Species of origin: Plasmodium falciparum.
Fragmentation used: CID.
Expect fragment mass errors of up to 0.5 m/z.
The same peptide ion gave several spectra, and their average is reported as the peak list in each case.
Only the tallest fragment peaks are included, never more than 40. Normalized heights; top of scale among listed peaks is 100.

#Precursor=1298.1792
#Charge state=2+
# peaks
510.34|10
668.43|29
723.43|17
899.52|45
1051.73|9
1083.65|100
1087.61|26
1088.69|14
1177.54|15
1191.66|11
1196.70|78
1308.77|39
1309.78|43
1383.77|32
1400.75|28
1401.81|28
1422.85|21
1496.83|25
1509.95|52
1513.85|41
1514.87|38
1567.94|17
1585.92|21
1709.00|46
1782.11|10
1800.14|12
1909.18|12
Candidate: SAVETAESIQASLIIALTETGYTAR
Est. probability: 0.90
Modifications: none; Calculated mass: 2594.3439 Da; Matched intensity: 41%; Order not fixed by the main ion series: S1-A11, S12-L13, A16-E19, T20-G21, Y22-R25
Annotation:
m/z 510.34: y4
m/z 668.43: y6
m/z 1308.77: y12
m/z 1087.61: b11
m/z 1400.75: b14
m/z 1513.85: b15
m/z 1383.77: b14-NH3
m/z 1496.83: b15-NH3
m/z 1567.94: b16-NH3
m/z 1782.11: b18-NH3
m/z 1088.69: b11 M+1
m/z 1401.81: b14 M+1
m/z 1514.87: b15 M+1